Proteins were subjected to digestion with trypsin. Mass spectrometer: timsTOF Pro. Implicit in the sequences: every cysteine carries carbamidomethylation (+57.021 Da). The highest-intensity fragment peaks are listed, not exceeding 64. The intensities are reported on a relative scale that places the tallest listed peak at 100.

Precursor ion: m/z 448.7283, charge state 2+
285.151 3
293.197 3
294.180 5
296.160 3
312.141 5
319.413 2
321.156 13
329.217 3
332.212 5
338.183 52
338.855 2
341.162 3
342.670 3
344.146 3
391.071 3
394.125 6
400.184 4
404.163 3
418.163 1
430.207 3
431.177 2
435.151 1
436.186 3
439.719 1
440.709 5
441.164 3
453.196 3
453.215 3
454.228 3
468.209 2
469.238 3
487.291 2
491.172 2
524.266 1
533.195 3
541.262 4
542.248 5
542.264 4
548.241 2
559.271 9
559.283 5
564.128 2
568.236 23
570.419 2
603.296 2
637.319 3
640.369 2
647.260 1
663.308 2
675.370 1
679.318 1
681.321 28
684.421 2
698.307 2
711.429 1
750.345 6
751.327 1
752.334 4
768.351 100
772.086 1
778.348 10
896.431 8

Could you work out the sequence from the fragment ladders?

Taking the precursor at m/z 448.7283 with its charge of 2+, we get a neutral mass of 895.442 Da.

y series, read from the C-terminus, beginning at water plus a proton (19.018):
y2 338.183: +319.165 = perhaps R + Y (order unknown)
y3 453.215: +115.032 = D
y4 568.236: +115.021 = D
y5 681.321: +113.085 = L/I
y6 768.351: +87.030 = S
Beyond the last y ion, up to the whole peptide (MH+): 128.10 = K

b ions: N-terminus first, starting mass one proton (1.007):
b? 329.217: +328.210 = unidentified residues
b? 559.271: +230.054 = maybe D + D
The whole peptide (MH+ - H2O) lies 319.17 above the last b ion, matching perhaps R + Y (order unknown)

These singly charged ions give only part of the sequence: KSLDD(319.165 Da). L is written for L/I.

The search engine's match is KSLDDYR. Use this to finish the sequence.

YR accounts for the 319.165 gap (calc. 319.164).
Whole peptide: calculated 895.440 Da, measured 895.442.

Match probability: 0.99
Assignments: 338.183 -> y2 | 453.215 -> y3 | 568.236 -> y4 | 681.321 -> y5 | 341.162 -> y5^2+ | 768.351 -> y6 | 329.217 -> b3 | 559.271 -> b5 | 321.156 -> y2-NH3 | 436.186 -> y3-NH3 | 663.308 -> y5-H2O | 750.345 -> y6-H2O | 751.327 -> y6-NH3 | 541.262 -> b5-H2O | 542.248 -> b5-NH3 | 439.719 -> p-H2O^2+ | 344.146 -> internal LDD | 394.125 -> internal DDY | 431.177 -> internal SLDD